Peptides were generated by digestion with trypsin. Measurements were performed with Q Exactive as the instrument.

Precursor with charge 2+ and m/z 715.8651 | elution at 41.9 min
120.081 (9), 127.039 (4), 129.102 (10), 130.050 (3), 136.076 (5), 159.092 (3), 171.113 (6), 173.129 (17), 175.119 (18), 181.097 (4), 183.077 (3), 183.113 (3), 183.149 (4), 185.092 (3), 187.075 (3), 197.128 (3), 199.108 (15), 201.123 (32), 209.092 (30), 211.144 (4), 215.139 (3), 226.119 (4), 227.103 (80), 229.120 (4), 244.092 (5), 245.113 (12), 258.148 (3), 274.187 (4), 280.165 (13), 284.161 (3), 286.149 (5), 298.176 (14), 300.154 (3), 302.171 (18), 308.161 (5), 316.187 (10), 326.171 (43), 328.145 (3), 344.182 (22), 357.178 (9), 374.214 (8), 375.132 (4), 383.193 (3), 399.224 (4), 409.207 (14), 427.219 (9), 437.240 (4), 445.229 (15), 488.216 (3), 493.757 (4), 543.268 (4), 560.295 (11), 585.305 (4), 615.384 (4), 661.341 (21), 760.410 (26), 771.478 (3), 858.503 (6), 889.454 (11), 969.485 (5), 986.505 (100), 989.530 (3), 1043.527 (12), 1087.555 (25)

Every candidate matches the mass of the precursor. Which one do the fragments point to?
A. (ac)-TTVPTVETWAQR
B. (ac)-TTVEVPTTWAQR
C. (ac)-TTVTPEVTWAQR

The answer is C. Counting the matched b and y ions gives 9 for A, 7 for B and 12 for C.

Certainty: 0.99
Labelled peaks: y1 +R (175.119), y3 +AQ (374.214), y4 +W (560.295), y5 +T (661.341), y6 +V (760.410), y7 +E (889.454), y8 +P (986.505), y8^2 (493.757), y9 +T (1087.555), b2 +(ac)-TT (245.113), b3 +V (344.182), b4 +T (445.229), y2-17 (286.149), y4-17 (543.268), y8-17 (969.485), y10-17^2 (585.305), b2-18 (227.103), b3-18 (326.171), b4-18 (427.219), a3 (316.187), internal TP-28 (171.113), internal TV-28 (173.129), internal TP-18 (181.097), internal TV-18 (183.113), internal TP (199.108), internal TV (201.123), internal EV (229.120), internal VTP-18 (280.165), internal TVT-18 (284.161), internal VTP (298.176), internal TVT (302.171), internal TVTP (399.224), imm W (159.092)